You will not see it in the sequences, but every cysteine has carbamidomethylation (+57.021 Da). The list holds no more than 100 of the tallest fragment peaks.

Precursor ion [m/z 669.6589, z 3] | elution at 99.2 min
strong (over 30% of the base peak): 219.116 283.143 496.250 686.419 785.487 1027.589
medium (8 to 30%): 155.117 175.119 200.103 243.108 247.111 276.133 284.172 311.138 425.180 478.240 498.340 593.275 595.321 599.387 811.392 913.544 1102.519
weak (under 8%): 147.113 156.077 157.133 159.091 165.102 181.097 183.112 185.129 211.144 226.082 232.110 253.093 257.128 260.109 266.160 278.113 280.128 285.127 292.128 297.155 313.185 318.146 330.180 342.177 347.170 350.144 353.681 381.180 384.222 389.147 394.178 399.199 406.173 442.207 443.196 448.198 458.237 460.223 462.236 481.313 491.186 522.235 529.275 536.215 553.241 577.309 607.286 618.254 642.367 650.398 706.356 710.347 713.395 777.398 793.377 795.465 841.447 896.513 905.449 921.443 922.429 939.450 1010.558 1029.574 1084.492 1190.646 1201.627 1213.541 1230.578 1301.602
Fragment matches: y1 = 147.113, b2-CH4SO = 183.112, y3(2+) = 200.103, a2 = 219.116, b2 = 247.111, y2-H2O = 266.160, y2 = 284.172, int QAL = 313.185, b3-CH4SO = 330.180, y6-NH3(2+) = 347.170, int PDH = 350.144, int QALA = 384.222, b3 = 394.178, y3 = 399.199, b4-CH4SO = 458.237, y4-H2O = 478.240, y4 = 496.250, b4 = 522.235, b5-CH4SO = 529.275, y5-H2O = 577.309, b5 = 593.275, y5 = 595.321, y10-NH3(2+) = 607.286, b6 = 706.356, y6 = 710.347, b7-CH4SO = 713.395, b7 = 777.398, y7-H2O = 793.377, y7 = 811.392, b8 = 905.449, y8-H2O = 921.443, y8-NH3 = 922.429, y8 = 939.450, y9-H2O = 1084.492, y9 = 1102.519, y10-NH3 = 1213.541, y10 = 1230.578, y11 = 1301.602
Candidate: M(ox)VFQALAQYQTDVPDHK
Probability: 0.99
Calculated mass: 2005.9568 Da
Precursor mass error: -0.9 ppm
Observed mass: 2005.955 Da
Order not shown by the fragments: M1-V2

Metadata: Protease used: trypsin. The measurements were made on Q Exactive Plus.